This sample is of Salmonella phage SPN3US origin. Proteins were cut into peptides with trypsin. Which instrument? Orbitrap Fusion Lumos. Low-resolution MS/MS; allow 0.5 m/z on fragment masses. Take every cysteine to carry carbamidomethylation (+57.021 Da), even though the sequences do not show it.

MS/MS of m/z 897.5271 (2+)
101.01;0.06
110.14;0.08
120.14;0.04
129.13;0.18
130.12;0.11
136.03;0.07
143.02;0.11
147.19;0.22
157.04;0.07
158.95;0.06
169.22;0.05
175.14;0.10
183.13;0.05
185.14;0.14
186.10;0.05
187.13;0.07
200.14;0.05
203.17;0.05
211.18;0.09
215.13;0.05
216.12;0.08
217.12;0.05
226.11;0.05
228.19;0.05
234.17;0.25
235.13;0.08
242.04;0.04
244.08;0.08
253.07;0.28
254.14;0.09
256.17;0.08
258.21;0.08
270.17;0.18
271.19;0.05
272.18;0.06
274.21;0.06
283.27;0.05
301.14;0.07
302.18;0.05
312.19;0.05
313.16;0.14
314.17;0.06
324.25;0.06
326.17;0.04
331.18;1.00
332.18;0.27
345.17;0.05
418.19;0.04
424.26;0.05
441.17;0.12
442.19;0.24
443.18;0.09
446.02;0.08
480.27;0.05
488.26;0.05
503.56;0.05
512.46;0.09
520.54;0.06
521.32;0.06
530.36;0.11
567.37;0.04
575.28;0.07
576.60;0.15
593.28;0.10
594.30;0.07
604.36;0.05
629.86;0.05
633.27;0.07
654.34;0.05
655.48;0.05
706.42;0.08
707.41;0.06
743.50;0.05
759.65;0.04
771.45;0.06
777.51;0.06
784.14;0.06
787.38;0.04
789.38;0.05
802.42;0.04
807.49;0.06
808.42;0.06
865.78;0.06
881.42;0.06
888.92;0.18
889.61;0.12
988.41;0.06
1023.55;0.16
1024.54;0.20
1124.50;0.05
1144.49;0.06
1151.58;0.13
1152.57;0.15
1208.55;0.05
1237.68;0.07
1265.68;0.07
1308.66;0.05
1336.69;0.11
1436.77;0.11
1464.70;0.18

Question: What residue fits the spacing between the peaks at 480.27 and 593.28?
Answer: Delta = 113.01; match: leucine or isoleucine (L/I) (residue mass 113.08).

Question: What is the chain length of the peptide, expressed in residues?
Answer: 16 residues in total.

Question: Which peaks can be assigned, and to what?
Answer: 331.18 y3; 253.07 b2-NH3; 234.17 y2; 442.19 y4-NH3; 147.19 y1; 129.13 y1-H2O; 270.17 b2; 1023.55 b9; 576.60 b10^2 or b5-NH3; 313.16 y3-H2O; 1151.58 b10; 441.17 y4-H2O; 530.36 y5; 593.28 b5; 512.46 b9^2 or y5-H2O; 443.18 y4-NH3 13C; 216.12 y2-H2O; 706.42 b6; 575.28 b5-H2O; 807.49 b7; 771.45 y7; 789.38 b7-H2O; 480.27 b4; 242.04 a2

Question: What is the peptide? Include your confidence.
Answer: IRPIILTTDQIAQPSK
Assignment confidence: 99%